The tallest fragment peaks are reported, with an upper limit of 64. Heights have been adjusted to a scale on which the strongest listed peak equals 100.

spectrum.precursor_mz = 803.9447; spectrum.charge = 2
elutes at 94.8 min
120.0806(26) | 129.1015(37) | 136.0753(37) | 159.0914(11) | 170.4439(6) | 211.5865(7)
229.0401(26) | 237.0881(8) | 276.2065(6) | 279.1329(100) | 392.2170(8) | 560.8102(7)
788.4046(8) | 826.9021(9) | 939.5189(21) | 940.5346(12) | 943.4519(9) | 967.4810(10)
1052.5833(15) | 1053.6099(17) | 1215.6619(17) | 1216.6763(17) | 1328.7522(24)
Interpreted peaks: 279.13 -> y2, 392.22 -> y3, 939.52 -> b10, 1215.66 -> b12, 1328.75 -> b13, 136.08 -> Y immonium
Shortlist:
1) KGPLASQISGLYLPY (prob. 0.60)
2) anything else (prob. 0.40)

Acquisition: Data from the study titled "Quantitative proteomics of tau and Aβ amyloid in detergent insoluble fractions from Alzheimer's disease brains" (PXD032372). The specimen is from Homo sapiens. 1% sarkosyl extraction of frontal cortex, 100,000g pellet, trypsin or Lys-N digestion, stable isotope labelled standards, label-free LC-MS/MS on Orbitrap. Recorded for this sample: material: frontal cortex; clinical group: Alzheimer's disease. Peptides were produced with Lys-N as the protease. How were the spectra acquired? On Orbitrap Eclipse, using HCD.